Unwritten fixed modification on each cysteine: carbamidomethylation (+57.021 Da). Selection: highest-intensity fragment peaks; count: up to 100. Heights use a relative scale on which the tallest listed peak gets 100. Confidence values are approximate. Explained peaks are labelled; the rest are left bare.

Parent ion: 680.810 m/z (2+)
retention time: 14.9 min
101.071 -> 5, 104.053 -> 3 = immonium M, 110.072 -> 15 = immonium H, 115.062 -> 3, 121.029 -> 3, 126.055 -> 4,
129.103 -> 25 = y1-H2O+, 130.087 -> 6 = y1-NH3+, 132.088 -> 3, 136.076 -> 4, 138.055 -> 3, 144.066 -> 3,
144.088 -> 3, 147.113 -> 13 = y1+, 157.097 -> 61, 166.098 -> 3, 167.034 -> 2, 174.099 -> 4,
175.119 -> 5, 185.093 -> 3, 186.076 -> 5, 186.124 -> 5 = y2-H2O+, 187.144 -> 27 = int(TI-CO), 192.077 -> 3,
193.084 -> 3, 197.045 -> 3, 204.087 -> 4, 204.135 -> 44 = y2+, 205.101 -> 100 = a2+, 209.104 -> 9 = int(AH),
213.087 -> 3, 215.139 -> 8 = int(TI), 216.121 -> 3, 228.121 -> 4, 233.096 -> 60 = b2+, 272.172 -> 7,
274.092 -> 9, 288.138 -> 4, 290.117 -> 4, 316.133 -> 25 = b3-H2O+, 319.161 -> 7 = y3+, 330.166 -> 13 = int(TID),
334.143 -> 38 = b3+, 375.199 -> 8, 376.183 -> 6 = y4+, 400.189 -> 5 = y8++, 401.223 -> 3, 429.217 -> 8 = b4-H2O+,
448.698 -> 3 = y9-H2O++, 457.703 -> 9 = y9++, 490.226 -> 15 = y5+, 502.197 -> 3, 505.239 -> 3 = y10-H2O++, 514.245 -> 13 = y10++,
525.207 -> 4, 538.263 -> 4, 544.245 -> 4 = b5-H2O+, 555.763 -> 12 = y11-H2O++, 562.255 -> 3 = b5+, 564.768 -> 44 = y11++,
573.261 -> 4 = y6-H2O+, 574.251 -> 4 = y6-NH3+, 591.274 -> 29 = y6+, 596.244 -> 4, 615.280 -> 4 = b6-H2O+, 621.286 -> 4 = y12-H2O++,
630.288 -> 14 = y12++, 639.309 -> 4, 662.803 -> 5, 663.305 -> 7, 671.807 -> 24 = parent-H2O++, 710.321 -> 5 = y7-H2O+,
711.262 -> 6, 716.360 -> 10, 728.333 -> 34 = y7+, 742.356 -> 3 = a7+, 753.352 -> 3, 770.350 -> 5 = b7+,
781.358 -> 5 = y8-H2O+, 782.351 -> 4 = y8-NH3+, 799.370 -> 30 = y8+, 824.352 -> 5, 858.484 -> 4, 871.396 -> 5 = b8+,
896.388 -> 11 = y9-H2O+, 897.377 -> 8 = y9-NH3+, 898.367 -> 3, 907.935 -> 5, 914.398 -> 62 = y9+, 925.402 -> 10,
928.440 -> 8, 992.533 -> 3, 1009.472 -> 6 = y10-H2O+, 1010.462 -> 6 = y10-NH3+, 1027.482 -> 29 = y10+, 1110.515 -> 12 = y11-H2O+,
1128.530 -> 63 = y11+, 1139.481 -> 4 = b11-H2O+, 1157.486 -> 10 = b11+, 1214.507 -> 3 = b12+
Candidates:
1) TMTIDAHTNGN[+0.9840]GK 0.90
Molecular formula: C54H89N17O22S
Explained intensity: 78%
Bond coverage: 12 of 12
From protein: Apolipoprotein B-100 (APOB, P04114)
Observed mass: 1359.605 Da

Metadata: Organism: Homo sapiens. Recorded for this sample: material: blood plasma. Fragmentation = HCD.